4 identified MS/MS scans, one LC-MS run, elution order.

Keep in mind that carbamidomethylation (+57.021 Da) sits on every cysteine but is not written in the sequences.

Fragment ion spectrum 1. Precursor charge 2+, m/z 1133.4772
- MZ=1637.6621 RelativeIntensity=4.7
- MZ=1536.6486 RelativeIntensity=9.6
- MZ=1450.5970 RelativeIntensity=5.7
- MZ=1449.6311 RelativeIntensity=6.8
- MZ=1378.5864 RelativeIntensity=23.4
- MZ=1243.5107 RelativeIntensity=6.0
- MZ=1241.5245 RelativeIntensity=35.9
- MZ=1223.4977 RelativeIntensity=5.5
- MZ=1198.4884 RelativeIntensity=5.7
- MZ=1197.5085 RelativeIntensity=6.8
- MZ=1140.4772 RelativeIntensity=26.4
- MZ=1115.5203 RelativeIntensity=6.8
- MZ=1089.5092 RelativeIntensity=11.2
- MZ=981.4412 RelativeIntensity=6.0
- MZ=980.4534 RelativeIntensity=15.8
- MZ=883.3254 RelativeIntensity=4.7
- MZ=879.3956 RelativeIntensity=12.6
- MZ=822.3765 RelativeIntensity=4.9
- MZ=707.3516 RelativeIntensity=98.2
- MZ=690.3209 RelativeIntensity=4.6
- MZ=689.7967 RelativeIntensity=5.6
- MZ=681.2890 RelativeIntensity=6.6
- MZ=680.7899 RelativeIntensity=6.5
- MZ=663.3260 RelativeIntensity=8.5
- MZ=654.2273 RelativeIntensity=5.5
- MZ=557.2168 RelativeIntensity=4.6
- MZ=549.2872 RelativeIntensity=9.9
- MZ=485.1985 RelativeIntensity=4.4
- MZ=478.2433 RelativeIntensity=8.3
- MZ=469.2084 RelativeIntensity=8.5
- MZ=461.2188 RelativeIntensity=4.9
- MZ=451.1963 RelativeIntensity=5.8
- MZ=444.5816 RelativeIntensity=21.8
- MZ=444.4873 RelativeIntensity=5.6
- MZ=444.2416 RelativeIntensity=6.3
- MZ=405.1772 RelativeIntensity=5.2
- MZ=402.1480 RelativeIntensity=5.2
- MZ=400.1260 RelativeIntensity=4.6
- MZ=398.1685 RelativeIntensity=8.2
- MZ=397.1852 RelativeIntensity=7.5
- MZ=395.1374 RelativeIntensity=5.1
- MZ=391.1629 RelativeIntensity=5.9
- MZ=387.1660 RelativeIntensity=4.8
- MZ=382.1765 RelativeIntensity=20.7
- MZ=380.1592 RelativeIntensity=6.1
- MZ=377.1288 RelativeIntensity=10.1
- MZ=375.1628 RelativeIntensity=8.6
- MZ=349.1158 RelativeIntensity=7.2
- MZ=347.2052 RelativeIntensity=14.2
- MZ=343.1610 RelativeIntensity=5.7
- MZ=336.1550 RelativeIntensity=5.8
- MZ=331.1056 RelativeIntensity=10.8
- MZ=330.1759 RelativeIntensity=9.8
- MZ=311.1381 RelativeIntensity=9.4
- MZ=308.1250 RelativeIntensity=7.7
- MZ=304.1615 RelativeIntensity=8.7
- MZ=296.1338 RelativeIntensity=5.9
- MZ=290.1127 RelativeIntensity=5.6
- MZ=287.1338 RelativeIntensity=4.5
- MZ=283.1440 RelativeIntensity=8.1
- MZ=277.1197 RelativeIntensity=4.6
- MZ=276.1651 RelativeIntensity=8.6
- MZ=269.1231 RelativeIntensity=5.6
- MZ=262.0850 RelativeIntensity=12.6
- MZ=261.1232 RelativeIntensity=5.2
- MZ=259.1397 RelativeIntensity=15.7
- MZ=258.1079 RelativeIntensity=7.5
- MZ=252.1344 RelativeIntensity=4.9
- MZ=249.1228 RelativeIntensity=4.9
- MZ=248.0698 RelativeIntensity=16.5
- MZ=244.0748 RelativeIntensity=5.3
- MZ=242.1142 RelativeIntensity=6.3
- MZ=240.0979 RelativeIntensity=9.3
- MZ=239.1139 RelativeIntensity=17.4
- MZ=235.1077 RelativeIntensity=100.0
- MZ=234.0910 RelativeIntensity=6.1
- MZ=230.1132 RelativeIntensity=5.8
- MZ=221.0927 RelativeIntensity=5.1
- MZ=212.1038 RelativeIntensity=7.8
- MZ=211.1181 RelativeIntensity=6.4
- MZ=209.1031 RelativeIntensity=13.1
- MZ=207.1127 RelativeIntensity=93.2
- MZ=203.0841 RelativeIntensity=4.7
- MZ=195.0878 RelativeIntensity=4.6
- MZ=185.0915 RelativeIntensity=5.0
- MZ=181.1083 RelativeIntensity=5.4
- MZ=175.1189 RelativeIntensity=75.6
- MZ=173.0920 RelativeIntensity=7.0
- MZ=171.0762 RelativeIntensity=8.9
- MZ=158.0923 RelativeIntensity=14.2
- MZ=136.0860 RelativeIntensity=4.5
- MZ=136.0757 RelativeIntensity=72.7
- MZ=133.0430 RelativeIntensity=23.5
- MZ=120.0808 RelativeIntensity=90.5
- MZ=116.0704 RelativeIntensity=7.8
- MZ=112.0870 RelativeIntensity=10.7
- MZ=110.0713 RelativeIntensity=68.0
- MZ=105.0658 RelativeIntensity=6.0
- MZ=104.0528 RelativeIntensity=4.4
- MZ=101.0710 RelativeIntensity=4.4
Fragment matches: 235.1077: b2 | 707.3516: y7 | 207.1127: a2 | 120.0808: imm(F) | 175.1189: y1 | 136.0757: imm(Y) | 110.0713: imm(H) | 1241.5245: y12 | 1140.4772: y11 | 133.0430: imm(C(cam)) | 1378.5864: y13 | 382.1765: b3 | 239.1139: int. HT | 248.0698: int. SC | 980.4534: y10 | 259.1397: y2-NH3 | 347.2052: y3 | 158.0923: y1-NH3 | 209.1031: int. AH | 262.0850: int. CT | 879.3956: y9 | 331.1056: int. SCT-H2O | 112.0870: imm(R-NH3) | 377.1288: int. FSC-H2O | 549.2872: y5 | 330.1759: y3-NH3 | 1536.6486: y15 | 311.1381: int. YF | 276.1651: y2 | 469.2084: b4 | 478.2433: y4 | 398.1685: int. YFS | 283.1440: int. YF-CO | 212.1038: int. GTA-H2O | 397.1852: int. TSAH | 349.1158: int. SCT | 173.0920: int. TA | 1449.6311: y14 | 681.2890: y13-NH3++ | 680.7899: y13-H2O++ | 211.1181: int. HT-CO | 380.1592: int. YFS-H2O | 234.0910: int. CT-CO | 296.1338: int. SAH | 451.1963: b4-H2O | 230.1132: int. GTA | 689.7967: y13++ | 181.1083: int. AH-CO | 244.0748: int. CT-H2O | 395.1374: int. FSC | 822.3765: y8 | 461.2188: y4-NH3 | 203.0841: int. AM | 690.3209: y7-NH3 | 104.0528: imm(M)
Likeliest peptide: AYFSCTSAHTCTGDGTAMATR (99%)
Molecular formula: C91H140N28O34S3
Calculated mass: 2264.9249 Da
Observed mass: 2264.940 Da

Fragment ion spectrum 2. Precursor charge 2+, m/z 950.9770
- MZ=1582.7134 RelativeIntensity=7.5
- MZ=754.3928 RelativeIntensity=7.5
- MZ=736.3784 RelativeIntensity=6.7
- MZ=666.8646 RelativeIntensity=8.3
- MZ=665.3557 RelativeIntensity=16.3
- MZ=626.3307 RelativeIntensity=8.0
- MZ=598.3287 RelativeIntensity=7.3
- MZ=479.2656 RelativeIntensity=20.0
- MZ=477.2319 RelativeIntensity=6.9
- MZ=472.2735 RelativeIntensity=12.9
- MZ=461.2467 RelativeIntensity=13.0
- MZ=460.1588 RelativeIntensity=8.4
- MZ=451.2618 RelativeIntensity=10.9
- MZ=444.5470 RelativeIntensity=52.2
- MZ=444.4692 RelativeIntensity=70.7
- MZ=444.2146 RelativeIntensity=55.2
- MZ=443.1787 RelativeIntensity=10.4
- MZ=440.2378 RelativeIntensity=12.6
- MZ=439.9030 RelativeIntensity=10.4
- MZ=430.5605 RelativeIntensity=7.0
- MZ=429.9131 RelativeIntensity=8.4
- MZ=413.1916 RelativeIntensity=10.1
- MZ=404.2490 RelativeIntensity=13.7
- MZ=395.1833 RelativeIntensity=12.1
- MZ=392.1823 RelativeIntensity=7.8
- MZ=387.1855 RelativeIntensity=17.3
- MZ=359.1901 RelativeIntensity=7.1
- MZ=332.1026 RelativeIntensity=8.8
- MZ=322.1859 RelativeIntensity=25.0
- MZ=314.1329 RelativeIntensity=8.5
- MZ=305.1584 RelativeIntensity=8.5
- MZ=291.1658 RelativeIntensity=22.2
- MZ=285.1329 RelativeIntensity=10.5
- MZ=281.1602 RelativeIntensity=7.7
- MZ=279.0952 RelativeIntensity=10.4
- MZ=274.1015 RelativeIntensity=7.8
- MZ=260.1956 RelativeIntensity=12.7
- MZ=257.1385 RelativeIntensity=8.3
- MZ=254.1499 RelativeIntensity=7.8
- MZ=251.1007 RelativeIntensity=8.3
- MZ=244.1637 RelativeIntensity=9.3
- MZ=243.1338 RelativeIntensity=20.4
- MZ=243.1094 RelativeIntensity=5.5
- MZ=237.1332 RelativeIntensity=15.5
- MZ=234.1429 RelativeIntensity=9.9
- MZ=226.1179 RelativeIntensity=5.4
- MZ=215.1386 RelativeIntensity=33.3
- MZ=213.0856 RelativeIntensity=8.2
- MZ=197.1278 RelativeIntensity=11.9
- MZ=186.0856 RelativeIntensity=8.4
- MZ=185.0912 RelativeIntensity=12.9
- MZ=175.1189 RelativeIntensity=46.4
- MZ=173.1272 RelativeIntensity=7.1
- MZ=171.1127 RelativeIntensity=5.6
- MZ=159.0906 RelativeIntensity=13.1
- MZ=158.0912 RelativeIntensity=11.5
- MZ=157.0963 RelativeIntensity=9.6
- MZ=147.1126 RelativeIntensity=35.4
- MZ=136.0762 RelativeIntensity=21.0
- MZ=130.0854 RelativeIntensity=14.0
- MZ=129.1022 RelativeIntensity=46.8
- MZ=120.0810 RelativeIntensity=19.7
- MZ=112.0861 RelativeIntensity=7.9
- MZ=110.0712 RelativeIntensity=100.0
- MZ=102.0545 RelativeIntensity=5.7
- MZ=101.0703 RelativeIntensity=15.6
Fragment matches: 110.0712: imm(H) | 129.1022: y1-H2O | 147.1126: y1 | 215.1386: a2 | 291.1658: y3 | 243.1338: b2 | 479.2656: b4 | 120.0810: imm(F) | 101.0703: imm(Q) | 130.0854: y1-NH3 | 404.2490: y4 | 461.2467: b4-H2O | 413.1916: int. HFQ | 234.1429: y2 | 332.1026: int. CGN | 460.1588: int. QCGN | 626.3307: b5 | 754.3928: b6 | 736.3784: b6-H2O | 102.0545: a1
Likeliest peptide: EIVHFQVGQCGNQIGSK (99%)
Molecular formula: C81H129N25O26S
Calculated mass: 1899.9261 Da
Observed mass: 1899.939 Da

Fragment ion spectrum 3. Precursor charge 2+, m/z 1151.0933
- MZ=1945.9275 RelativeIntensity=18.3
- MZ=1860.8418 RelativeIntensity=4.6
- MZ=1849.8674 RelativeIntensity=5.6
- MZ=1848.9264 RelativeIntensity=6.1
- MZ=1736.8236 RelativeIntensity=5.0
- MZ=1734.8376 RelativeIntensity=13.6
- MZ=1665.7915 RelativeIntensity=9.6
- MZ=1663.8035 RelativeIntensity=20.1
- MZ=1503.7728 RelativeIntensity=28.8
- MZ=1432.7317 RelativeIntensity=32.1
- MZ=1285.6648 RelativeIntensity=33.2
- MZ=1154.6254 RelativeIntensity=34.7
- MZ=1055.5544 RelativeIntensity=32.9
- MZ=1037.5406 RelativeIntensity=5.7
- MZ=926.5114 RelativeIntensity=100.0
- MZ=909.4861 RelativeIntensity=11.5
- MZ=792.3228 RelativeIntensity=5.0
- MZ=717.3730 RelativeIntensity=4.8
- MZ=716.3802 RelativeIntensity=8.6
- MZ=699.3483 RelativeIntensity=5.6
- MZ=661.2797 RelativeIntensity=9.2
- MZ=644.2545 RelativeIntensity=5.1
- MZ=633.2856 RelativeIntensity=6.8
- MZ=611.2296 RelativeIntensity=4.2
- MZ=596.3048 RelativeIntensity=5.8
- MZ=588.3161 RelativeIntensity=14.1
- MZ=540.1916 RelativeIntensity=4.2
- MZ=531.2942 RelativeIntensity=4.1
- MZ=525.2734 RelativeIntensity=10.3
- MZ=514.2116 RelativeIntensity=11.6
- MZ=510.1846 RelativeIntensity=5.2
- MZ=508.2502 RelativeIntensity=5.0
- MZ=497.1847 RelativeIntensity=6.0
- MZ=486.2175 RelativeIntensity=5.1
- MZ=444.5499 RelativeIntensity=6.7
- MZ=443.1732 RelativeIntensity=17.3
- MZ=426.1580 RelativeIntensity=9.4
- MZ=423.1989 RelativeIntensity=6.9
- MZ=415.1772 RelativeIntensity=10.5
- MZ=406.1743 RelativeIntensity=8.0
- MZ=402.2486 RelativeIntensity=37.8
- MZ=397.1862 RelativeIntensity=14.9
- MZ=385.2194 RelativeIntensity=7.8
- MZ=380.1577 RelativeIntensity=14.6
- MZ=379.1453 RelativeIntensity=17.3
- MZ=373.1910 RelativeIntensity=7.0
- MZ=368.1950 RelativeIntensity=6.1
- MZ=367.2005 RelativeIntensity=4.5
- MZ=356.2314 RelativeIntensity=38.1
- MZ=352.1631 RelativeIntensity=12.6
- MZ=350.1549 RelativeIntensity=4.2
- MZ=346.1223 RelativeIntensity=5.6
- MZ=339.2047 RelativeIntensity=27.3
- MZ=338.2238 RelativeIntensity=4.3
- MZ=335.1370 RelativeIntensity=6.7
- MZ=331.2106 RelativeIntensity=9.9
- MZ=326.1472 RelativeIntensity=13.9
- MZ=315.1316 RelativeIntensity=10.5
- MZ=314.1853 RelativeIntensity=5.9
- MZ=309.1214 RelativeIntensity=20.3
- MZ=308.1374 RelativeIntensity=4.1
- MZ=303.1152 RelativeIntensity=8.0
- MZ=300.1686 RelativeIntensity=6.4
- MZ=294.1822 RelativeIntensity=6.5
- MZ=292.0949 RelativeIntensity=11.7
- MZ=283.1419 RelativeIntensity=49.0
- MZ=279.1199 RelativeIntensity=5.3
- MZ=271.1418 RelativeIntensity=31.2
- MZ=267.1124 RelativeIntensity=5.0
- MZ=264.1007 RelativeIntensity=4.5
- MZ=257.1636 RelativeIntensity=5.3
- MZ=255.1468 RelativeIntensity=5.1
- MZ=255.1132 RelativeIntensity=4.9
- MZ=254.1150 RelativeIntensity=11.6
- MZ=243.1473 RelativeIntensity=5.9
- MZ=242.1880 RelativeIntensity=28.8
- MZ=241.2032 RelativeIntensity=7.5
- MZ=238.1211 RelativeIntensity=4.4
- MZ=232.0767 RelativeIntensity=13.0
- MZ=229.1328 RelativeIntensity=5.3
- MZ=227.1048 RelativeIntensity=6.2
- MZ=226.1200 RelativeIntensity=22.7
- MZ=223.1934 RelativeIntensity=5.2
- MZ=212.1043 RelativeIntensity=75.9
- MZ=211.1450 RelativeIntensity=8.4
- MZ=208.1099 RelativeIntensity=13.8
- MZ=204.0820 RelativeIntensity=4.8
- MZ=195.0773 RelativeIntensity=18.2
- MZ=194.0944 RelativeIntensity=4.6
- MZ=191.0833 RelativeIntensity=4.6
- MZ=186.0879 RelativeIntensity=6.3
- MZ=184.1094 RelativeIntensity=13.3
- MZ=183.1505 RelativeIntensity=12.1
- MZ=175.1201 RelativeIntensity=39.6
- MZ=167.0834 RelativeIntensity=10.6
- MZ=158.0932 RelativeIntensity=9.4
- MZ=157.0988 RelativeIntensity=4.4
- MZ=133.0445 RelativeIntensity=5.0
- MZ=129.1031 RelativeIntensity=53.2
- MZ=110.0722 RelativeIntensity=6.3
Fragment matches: 926.5114: y9 | 212.1043: int. NP | 129.1031: int. GV-CO | 283.1419: int. PNA | 175.1201: y1 | 356.2314: b3 | 402.2486: y4 | 1154.6254: y11 | 1285.6648: y12 | 1055.5544: y10 | 1432.7317: y13 | 242.1880: b2 | 1503.7728: y14 | 339.2047: b3-NH3 | 1663.8035: y15 | 1945.9275: y18 | 443.1732: int. PNAC | 379.1453: int. CAF | 397.1862: int. NPNA | 588.3161: y6 | 326.1472: int. NPN | 1734.8376: y16 | 184.1094: int. NP-CO | 232.0767: int. AC | 183.1505: int. PI-CO | 514.2116: int. PNACA | 909.4861: y9-NH3 | 315.1316: int. QGE | 525.2734: int. PIQGE | 331.2106: y3 | 158.0932: y1-NH3 | 661.2797: int. PNACAF | 716.3802: y7 | 211.1450: int. PI | 303.1152: int. ACA | 385.2194: y4-NH3 | 186.0879: int. NA | 227.1048: int. EP | 314.1853: y3-NH3 | 243.1473: int. KN | 596.3048: int. PIQGEA | 1037.5406: y10-H2O | 346.1223: int. NAC | 699.3483: y7-NH3 | 257.1636: y2-NH3 | 279.1199: int. FM | 510.1846: int. CAFM | 133.0445: imm(C(cam)) | 204.0820: int. AC-CO | 157.0988: int. GV | 338.2238: b3-H2O | 350.1549: int. AFM | 531.2942: y5
Likeliest peptide: LKNPNACAFMVEPIQGEAGVR (99%)
Molecular formula: C99H161N29O30S2
Calculated mass: 2300.1406 Da
Observed mass: 2300.172 Da

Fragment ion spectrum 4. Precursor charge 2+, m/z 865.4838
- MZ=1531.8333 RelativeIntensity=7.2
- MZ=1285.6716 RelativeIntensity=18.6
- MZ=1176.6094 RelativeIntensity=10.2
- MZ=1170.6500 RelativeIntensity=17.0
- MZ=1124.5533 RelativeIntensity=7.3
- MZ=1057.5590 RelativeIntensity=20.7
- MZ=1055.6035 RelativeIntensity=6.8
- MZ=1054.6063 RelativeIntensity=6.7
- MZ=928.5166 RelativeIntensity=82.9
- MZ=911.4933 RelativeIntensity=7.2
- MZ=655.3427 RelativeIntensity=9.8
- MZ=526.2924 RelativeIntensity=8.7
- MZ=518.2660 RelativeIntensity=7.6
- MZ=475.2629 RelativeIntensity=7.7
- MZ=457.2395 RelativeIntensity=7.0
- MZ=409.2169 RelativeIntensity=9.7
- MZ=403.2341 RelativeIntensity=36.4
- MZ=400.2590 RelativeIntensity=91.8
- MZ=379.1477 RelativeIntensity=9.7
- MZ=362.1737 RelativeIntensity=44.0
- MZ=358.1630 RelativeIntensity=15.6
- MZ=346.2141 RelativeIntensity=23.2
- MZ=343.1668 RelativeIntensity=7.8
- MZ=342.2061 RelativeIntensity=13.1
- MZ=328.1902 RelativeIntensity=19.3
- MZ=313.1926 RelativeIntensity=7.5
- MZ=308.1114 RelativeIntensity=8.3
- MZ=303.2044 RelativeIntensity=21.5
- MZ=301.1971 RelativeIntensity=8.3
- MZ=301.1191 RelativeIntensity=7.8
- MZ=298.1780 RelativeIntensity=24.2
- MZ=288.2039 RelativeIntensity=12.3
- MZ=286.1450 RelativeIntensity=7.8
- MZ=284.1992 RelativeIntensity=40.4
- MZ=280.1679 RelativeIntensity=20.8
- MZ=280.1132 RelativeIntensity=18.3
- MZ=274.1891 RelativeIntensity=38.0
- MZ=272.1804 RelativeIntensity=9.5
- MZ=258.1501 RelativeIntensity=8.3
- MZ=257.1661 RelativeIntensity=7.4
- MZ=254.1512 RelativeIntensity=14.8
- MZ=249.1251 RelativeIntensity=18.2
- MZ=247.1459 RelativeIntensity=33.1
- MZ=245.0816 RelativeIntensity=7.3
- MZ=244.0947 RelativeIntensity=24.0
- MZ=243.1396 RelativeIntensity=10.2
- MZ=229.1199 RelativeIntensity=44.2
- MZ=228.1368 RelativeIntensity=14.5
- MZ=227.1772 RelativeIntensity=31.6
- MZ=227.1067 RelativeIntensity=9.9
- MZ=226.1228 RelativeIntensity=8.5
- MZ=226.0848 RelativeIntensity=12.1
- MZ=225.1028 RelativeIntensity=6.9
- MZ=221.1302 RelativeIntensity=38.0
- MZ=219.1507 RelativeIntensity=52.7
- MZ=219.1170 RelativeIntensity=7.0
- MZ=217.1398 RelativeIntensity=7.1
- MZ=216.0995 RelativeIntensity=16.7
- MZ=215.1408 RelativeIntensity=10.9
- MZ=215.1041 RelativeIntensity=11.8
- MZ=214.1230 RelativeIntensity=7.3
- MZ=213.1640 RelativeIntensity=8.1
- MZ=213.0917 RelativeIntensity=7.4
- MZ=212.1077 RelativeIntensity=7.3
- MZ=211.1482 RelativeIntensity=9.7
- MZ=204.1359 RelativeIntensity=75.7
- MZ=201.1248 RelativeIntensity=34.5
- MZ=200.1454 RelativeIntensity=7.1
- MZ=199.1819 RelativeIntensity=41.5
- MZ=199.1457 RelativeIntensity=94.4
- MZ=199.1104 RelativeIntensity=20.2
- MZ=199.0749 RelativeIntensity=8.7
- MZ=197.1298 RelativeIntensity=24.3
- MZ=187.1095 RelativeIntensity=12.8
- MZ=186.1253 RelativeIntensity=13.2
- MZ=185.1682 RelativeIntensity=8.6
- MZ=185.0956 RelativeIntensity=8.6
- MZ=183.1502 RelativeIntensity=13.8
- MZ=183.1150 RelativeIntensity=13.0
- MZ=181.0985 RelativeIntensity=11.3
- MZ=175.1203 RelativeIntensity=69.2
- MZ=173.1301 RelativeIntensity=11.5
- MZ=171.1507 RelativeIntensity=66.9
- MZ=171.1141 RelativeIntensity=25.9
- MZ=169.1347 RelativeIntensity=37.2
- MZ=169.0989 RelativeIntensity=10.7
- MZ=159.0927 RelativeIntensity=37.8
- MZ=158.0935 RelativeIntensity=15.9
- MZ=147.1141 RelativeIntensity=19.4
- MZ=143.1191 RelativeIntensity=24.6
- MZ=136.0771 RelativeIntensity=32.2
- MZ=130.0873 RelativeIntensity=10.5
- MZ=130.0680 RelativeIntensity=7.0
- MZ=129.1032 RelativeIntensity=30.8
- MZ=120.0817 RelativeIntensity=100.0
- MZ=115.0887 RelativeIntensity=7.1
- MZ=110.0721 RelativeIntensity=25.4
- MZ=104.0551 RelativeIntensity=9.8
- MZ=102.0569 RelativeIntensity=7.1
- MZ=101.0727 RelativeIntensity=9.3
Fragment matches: 120.0817: imm(F) | 199.1457: b2 | 928.5166: y8 | 175.1203: y1 | 171.1507: a2 | 362.1737: int. FVD | 274.1891: y2 | 403.2341: y3 | 298.1780: int. PTV | 346.2141: b3 | 280.1679: int. PTV-H2O | 1057.5590: y9 | 328.1902: int. VDL | 1285.6716: y11 | 1170.6500: y10 | 158.0935: y1-NH3 | 358.1630: int. DLE | 526.2924: int. PTVID | 518.2660: y4 | 257.1661: y2-NH3 | 911.4933: y8-NH3 | 102.0569: imm(E)
Likeliest peptide: VVFVDLEPTVIDEVR (99%)
Molecular formula: C79H128N18O25
Calculated mass: 1728.9298 Da
Observed mass: 1728.953 Da

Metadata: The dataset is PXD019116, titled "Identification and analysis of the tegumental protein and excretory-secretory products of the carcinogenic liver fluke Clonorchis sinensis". The study covers Rattus norvegicus and Clonorchis sinensis. Proteome characterisation of adult Clonorchis sinensis liver flukes, a carcinogenic parasite, to find excretory-secretory products, tegument proteins and outer surface proteins. Three fractions were each analysed once: 6-h culture supernatant, sequentially extracted tegument, and surface-biotinylated proteins purified by streptavidin. Sample details: time: adult stage. Proteolysis: trypsin. Recorded on LTQ Orbitrap Elite.